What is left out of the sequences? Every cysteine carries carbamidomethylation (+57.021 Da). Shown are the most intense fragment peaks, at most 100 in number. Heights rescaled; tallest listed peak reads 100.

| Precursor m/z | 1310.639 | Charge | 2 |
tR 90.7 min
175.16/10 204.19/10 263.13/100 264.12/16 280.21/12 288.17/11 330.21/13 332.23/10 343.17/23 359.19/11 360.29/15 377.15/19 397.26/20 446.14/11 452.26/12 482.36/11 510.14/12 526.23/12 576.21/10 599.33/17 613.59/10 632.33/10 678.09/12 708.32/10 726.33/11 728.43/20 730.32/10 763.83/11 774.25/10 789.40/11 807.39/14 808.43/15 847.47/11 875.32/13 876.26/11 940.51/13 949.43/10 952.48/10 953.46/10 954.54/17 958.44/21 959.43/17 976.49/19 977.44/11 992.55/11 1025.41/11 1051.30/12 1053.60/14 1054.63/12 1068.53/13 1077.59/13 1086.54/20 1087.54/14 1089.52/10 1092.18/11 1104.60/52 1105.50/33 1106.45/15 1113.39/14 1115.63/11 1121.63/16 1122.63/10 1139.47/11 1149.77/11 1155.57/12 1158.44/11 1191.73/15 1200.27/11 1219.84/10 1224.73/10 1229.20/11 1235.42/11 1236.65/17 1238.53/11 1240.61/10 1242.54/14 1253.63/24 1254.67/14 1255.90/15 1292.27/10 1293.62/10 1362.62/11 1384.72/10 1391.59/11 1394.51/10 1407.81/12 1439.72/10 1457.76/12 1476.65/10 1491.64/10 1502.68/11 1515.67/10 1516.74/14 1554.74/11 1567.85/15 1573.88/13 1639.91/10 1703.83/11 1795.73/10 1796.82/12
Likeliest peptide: STHALSEVEVESDSFMNAVLWLR (90%)
Formula: C115H178N30O38S
Monoisotopic mass: 2619.2639 Da
Matched intensity: 13%
Bond coverage: 8 of 22
Organism: Homo sapiens
Residues the ladder does not order: S1-A4, L5-E7, V8-E9, E11-D13, F15-W21
Peak annotations: y1+ = 175.16, y2+ = 288.17, b4+ = 397.26, a5+ = 482.36, b7-H2O+ = 708.32, b7+ = 726.33, b8-H2O+ = 807.39, b9+ = 954.54, b10+ = 1053.60, b10+ isotope = 1054.63, y9+ = 1149.77, y10+ = 1236.65, b13+ = 1384.72, y13+ = 1567.85

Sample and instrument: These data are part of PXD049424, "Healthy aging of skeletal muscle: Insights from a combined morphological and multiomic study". Species sampled: Homo sapiens. The proteins were cleaved with trypsin. Spectra were recorded on Orbitrap Fusion Lumos using HCD fragmentation. Fragment m/z values are accurate only to about 0.5.